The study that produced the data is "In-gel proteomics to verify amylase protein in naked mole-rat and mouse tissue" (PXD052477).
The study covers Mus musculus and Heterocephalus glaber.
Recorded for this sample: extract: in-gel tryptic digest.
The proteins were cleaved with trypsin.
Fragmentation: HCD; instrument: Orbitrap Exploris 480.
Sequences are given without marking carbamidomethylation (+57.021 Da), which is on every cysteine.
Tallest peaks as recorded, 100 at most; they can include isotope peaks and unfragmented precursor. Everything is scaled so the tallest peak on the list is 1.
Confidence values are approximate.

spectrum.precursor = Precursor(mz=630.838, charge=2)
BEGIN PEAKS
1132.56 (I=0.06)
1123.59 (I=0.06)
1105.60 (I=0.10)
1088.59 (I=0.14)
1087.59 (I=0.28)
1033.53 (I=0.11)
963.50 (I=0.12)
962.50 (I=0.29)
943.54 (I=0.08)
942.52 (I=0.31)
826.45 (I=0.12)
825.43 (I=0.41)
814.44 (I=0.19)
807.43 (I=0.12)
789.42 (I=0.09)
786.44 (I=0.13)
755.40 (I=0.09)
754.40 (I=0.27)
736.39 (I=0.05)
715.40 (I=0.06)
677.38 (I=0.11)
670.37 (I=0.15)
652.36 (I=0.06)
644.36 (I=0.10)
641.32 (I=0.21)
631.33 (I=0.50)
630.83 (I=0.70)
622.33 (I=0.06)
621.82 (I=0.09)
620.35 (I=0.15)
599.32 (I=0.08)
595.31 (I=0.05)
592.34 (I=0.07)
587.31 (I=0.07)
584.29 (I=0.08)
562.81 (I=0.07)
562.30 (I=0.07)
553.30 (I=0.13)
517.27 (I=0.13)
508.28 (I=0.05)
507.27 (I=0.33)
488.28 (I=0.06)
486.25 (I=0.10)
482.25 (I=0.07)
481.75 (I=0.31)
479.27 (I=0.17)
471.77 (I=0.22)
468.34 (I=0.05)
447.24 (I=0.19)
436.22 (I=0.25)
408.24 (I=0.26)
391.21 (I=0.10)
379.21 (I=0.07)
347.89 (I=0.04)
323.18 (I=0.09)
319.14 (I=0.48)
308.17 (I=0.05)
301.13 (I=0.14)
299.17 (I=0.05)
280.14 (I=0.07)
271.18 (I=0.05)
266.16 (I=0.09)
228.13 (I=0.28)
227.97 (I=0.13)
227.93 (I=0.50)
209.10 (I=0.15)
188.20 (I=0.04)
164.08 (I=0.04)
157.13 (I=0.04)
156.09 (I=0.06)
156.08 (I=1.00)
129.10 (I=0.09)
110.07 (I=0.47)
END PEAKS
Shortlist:
#1 AGVAHALGHKYH	99%
Mods: none
Theoretical neutral mass: 1259.6523 Da
Explained intensity: 80%
Cleavages seen: 10 of 11
Neutral mass: 1259.661 Da
Peptide ends: one end was not made by the enzyme
Order taken from the database: G2-V3
Peak labels:
156.08 y1+
319.14 y2+
447.24 y3+
584.29 y4+
641.32 y5+
754.40 y6+
825.43 y7+
962.50 y8+
481.75 y8++
1033.53 y9+
517.27 y9++
595.31 y11++
228.13 b3+
299.17 b4+
436.22 b5+
507.27 b6+
620.35 b7+
677.38 b8+
814.44 b9+
942.52 b10+
471.77 b10++
1105.60 b11+
553.30 b11++
301.13 y2-H2O+
1087.59 b11-H2O+
271.18 a4+
408.24 a5+
479.27 a6+
786.44 a9+
621.82 p-H2O++
630.83 p++
209.10 AH internal
266.16 HK internal
280.14 AHA internal
308.17 VAH internal
323.18 GHK internal
379.21 VAHA internal
486.25 GHKY internal
110.07 imm(H)
482.25 y8++ 13C
622.33 p-H2O++ 13C
631.33 p++ 13C
755.40 y6+ 13C
826.45 y7+ 13C
963.50 y8+ 13C
1088.59 b11-H2O+ 13C